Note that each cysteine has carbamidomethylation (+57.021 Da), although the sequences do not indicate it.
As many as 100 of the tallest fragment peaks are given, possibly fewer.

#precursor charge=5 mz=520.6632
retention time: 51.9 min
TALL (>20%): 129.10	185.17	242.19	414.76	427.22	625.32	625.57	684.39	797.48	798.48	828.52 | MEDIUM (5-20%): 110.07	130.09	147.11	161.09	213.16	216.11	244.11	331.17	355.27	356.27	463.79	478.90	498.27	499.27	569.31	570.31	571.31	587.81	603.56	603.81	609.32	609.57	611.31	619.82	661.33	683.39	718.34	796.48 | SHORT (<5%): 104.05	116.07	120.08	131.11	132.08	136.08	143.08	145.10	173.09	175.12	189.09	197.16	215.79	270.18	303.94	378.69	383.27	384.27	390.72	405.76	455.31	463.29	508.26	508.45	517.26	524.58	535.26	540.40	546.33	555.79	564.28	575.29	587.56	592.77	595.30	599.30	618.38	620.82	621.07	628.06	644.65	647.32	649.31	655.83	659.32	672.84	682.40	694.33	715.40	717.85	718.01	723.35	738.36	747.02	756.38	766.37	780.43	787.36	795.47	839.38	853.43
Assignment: TSNRPLM[Oxidation]VIHHLDECPHSQALK
Assignment confidence: fairly high, 90%
Modified residues: oxidation on M7
Chemical formula: C110H179N35O34S2
Precursor mass error: +0.0 ppm
Bonds covered: 10 of 21
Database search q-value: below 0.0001
Protein's organism: Mus musculus
Observed mass: 2598.280 Da
Stretches of unproven order: T1-S2, N3-M7, V8-I9, E14-C15, P16-H17, S18-L21
Annotated peaks: 147.11 y1 +K; 546.33 y5; 390.72 y7 2+ +PH; 535.26 y9 2+ +EC; 592.77 y10 2+ +D; 649.31 y11 2+ +L; 717.85 y12 2+ +H; 478.90 y12 3+; 524.58 y13 3+ +H; 595.30 y15 3+ +VI; 189.09 b2 +TS; 129.10 y1-H2O; 130.09 y1-NH3; 242.19 y2-H2O; 161.09 a2; 517.26 precursor-NH3 5+; 104.05 imm(M); 110.07 imm(H)

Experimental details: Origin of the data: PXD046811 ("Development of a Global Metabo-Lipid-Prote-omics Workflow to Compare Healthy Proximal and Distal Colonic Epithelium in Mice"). The sample originates from Mus musculus. Proximal and distal colonic epithelium of healthy wild-type mice were compared using a combined metabolomics, lipidomics and proteomics workflow. Each colon region was sampled from four mice in three biopsies each. The proteomics data are label-free. Sample details: genotype: wild type; health: healthy. Cleavage enzyme: trypsin. Peptides were fragmented with HCD and the spectra were recorded on Q Exactive HF-X.